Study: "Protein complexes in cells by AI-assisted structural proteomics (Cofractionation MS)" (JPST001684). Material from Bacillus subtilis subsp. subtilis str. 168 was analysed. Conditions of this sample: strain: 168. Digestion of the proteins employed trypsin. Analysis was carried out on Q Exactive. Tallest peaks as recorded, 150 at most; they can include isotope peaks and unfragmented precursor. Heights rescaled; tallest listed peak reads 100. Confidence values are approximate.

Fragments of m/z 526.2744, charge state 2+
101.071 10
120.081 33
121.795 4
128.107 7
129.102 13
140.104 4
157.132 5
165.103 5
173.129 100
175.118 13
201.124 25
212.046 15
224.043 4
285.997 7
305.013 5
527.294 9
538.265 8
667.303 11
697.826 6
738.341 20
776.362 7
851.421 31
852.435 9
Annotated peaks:
120.08 immonium F
173.13 a2
175.12 y1
201.12 b2
538.27 y4
667.30 y5
738.34 y6
851.42 y7
Call: TVIAESFER, secure
PTMs: none; Molecular formula: C46H74N12O16; Calculated mass: 1050.5346 Da; Mass error: -0.3 ppm; Cleavages seen: 5 of 8; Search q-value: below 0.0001; Protein match: Aconitate hydratase A (citB, P09339); Position in protein: 808-816; Precursor neutral mass: 1050.534 Da